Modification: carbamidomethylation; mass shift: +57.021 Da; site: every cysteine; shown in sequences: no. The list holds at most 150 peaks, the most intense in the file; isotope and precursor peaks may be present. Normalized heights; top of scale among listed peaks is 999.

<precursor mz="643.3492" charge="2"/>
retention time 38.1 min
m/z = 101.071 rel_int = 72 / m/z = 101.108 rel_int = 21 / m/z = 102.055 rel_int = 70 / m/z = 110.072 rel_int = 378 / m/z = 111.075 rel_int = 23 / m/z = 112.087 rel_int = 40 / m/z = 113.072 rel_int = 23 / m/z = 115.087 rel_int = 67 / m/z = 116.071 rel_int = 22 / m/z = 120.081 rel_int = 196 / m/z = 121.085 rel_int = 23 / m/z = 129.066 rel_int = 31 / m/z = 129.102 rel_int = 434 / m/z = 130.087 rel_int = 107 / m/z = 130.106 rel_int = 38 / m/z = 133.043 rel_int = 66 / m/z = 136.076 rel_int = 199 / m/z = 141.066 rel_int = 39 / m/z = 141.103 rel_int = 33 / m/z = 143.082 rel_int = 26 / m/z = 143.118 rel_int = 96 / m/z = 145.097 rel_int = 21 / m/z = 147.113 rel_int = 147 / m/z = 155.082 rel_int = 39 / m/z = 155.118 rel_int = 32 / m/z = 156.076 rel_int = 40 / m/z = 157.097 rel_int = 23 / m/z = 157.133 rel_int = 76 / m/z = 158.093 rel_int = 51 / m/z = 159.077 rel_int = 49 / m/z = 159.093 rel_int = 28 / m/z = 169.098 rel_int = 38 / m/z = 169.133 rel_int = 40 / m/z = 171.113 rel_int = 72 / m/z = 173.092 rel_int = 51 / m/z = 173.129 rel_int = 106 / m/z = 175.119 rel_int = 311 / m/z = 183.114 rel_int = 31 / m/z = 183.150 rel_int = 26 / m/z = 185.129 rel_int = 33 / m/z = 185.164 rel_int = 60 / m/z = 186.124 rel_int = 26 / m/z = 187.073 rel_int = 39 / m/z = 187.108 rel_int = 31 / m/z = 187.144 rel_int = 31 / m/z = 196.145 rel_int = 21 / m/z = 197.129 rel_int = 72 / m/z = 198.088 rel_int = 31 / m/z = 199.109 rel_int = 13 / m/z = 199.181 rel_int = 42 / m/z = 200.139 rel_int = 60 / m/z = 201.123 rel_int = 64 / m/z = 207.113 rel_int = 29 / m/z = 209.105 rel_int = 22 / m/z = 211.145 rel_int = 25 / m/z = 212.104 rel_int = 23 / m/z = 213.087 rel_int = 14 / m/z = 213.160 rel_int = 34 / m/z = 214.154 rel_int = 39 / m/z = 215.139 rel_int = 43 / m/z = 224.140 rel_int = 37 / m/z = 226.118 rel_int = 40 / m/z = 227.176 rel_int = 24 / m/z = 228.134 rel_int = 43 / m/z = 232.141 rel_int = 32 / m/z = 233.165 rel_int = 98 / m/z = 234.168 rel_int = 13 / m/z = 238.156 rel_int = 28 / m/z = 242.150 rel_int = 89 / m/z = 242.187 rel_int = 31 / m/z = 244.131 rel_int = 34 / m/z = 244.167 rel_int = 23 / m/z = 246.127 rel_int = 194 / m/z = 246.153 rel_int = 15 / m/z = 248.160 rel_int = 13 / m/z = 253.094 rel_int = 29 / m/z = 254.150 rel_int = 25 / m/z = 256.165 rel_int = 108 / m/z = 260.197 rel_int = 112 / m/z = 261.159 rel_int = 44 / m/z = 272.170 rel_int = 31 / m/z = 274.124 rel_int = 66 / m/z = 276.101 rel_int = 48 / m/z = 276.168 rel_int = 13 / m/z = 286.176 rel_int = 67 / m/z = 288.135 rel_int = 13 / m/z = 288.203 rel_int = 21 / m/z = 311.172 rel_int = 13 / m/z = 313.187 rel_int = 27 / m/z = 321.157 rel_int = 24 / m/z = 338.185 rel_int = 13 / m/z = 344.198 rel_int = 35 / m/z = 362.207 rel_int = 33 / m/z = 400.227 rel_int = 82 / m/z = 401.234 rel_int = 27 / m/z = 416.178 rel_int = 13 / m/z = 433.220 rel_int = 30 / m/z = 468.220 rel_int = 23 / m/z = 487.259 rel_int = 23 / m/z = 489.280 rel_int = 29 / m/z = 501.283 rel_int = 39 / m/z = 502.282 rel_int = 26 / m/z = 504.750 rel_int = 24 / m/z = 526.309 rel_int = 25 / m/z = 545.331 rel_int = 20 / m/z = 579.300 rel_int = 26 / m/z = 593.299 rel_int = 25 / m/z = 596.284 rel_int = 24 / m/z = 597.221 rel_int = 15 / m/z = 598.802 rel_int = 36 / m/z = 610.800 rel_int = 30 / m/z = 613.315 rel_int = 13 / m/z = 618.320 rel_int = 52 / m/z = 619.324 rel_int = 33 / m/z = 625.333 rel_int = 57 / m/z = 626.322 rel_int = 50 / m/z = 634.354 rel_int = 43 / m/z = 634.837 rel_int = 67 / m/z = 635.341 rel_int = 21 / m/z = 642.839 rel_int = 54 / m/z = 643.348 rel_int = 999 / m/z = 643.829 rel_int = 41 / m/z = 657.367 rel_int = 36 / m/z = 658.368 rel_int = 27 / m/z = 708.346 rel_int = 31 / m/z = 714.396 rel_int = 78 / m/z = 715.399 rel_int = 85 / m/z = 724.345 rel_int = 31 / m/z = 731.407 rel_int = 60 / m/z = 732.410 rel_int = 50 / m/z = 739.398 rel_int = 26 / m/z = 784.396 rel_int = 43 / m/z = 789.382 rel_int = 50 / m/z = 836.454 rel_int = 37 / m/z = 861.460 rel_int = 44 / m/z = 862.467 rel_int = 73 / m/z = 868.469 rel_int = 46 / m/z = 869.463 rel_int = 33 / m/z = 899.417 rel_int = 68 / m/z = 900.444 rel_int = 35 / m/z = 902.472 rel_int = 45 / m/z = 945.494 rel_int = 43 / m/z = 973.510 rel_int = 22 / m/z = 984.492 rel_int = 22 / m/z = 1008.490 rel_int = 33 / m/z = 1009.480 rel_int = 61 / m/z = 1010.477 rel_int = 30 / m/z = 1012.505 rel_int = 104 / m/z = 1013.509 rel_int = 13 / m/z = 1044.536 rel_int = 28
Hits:
1. QLAHYQGLDLK, secure
Mods: none
Precursor error: +0.9 ppm
Bonds covered: 7 of 10
Observed mass: 1284.684 Da
Fragment assignments: 147.11 (y1), 260.20 (y2), 545.33 (y5), 836.45 (y7), 973.51 (y8), 487.26 (y8++), 242.15 (b2), 313.19 (b3), 613.32 (b5), 129.10 (y1-H2O), 130.09 (y1-NH3), 242.19 (y2-H2O), 224.14 (b2-H2O), 433.22 (b4-NH3), 596.28 (b5-NH3), 724.35 (b6-NH3), 1008.49 (b9-H2O), 1009.48 (b9-NH3), 504.75 (b9-H2O++), 101.07 (a1), 214.15 (a2), 634.84 (precursor-NH3++), 643.35 (precursor++), 101.11 (imm. K), 110.07 (imm. H), 136.08 (imm. Y), 111.08 (imm. H M+1), 130.11 (y1-H2O M+1), 635.34 (precursor-NH3++ M+1), 1010.48 (b9-NH3 M+1)

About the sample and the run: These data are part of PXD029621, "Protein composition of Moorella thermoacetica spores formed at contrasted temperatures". Origin (species): Moorella thermoacetica ATCC 39073. The sample: strain: ATCC 39073; material: spores; treatment: sporulation at 55 °C; medium: meat liver agar; extract: total spore protein extract. Enzyme: trypsin. The fragmentation method was HCD, and the measurements were made on Exactive Plus.